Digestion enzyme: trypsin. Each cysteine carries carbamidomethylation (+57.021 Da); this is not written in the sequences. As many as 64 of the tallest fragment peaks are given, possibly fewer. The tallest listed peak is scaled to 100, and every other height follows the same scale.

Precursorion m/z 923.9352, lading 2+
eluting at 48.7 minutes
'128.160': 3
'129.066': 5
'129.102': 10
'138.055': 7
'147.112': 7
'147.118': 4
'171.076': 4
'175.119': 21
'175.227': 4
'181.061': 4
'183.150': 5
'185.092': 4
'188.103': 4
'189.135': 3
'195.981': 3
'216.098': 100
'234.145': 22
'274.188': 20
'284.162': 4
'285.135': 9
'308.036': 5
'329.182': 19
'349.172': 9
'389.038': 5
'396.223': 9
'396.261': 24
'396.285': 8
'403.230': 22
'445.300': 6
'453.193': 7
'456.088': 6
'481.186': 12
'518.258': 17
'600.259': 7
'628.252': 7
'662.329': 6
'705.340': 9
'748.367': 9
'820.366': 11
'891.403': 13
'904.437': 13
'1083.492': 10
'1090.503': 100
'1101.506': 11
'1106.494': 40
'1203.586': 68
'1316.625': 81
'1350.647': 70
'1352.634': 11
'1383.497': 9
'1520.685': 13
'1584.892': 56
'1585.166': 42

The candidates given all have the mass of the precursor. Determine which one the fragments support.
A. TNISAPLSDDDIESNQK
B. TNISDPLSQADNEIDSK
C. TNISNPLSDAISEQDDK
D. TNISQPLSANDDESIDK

B = TNISDPLSQADNEIDSK.

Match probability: 99%
Fragment ions:
  129.102 y1-18
  147.112 y1
  188.103 a2
  216.098 b2
  234.145 y2
  329.182 b3
  349.172 y3
  705.340 y6
  820.366 y7
  891.403 y8
  1106.494 y10
  1316.625 y12